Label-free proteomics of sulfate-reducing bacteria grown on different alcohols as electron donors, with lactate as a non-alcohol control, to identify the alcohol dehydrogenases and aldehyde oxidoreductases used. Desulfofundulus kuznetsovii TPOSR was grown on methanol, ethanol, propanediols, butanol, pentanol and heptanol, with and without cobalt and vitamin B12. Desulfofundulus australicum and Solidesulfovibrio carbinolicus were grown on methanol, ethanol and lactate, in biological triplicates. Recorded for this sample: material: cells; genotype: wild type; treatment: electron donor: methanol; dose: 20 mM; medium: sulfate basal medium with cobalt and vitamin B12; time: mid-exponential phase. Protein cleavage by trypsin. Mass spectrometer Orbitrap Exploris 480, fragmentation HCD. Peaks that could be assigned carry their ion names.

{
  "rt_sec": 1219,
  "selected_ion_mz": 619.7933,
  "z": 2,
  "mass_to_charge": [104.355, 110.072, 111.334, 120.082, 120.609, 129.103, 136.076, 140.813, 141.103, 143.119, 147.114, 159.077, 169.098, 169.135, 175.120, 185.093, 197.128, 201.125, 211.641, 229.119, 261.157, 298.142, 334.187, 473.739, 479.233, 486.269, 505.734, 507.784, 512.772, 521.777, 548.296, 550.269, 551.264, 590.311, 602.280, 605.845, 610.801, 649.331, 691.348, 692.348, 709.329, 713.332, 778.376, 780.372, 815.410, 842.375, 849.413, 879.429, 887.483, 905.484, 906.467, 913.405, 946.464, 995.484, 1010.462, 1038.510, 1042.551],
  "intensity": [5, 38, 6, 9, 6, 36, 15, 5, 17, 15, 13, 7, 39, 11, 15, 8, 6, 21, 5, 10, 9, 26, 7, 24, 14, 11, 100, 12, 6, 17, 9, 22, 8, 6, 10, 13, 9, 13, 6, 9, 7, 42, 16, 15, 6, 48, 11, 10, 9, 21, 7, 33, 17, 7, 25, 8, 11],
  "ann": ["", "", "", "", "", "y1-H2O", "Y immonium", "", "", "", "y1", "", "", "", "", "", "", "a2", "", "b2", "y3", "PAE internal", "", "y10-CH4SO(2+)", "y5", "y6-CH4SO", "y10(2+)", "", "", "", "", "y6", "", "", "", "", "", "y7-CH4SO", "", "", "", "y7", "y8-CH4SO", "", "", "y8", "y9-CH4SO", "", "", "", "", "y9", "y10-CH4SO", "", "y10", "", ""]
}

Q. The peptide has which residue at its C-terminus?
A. The residue is lysine (K).

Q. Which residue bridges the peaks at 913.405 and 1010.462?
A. The peaks are 97.057 apart, matching proline (P) with residue mass 97.053.

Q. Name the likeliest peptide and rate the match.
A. IDPAEYAAM(ox)GGK
Chance of being right: 0.99
Other contenders: nothing close

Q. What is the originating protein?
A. EF-hand domain-containing protein (C3Y92_17235, A0A4P6HNR4, Solidesulfovibrio carbinolicus), residues 82 to 93.

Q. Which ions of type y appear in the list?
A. y1, y3, y5, y6, y7, y8, y9 and y10.